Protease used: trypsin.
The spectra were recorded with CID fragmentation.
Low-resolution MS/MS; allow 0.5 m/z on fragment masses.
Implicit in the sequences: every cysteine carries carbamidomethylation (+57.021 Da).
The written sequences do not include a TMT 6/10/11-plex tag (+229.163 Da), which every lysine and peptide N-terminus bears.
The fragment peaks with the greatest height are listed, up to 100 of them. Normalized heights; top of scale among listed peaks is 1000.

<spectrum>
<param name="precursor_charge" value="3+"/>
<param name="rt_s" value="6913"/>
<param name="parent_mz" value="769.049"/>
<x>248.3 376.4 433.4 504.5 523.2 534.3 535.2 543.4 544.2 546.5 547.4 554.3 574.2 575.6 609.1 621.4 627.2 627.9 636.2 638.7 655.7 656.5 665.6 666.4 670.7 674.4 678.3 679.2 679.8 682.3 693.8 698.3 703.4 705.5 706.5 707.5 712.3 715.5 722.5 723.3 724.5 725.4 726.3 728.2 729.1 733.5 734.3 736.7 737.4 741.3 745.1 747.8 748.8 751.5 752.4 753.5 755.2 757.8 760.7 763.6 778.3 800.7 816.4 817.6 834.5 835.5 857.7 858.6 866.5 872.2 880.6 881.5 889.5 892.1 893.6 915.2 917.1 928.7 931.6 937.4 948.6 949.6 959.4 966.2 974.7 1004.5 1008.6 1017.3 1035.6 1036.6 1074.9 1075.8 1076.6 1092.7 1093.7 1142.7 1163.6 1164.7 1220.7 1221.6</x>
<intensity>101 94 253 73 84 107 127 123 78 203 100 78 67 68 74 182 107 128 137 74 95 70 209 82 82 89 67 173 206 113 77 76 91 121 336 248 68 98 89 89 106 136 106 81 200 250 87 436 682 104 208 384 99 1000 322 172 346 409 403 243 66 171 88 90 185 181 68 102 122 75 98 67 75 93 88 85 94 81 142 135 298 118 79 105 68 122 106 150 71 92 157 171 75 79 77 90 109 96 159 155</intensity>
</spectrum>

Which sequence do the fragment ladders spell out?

A neutral mass of 2304.125 Da follows from the precursor at m/z 769.049 with charge 3+.

y series, read from the C-terminus, beginning at water plus a proton (19.018):
y1 376.4: +357.4 = K(+229.16)
y2 433.4: +57.0 = G
y3 546.5: +113.1 = L/I
y4 706.5: +160.0 = C(+57.02)
y5 834.5: +128.0 = Q
y6 948.6: +114.1 = N
y8 1142.7: +194.1 = a gap consistent with G + H, or P + P
From the last y ion to the intact peptide (MH+): 1162.4 = unidentified residues

We read the b series from the N-terminus, starting from a proton (1.007):
b(n) 621.4: +620.4 = unidentified residues
b(n) 1035.6: +414.2 = a gap consistent with G + K(+229.16)
b(n) 1092.7: +57.1 = G
b(n) 1163.6: +70.9 = A
b(n) 1220.7: +57.1 = G

The complement of y 948.6 lies 136.8 from b 1220.7: H

Putting the steps together: {620.4}{414.2}GAGHNQCLGK. This is not a full sequence. L = Leu or Ile.

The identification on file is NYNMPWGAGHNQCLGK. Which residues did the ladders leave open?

620.4 = [TMT6plex]-NYN (calculated 620.312)
414.2 = MPW (calculated 414.173)
The whole peptide comes to 2304.130 Da, against 2304.125 measured.

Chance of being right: 99%
Explained peaks: y1 (376.4), y2 (433.4), y3 (546.5), y4 (706.5), y5 (834.5), y6 (948.6), y7^2 (543.4), y8 (1142.7), y11^2 (729.1), b3 (621.4), b6 (1035.6), b7 (1092.7), b8 (1163.6), b9 (1220.7), b11^2 (736.7), b12^2 (800.7), b13^2 (880.6), y6-NH3 (931.6), y6 iso1 (949.6), b8 iso1 (1164.7)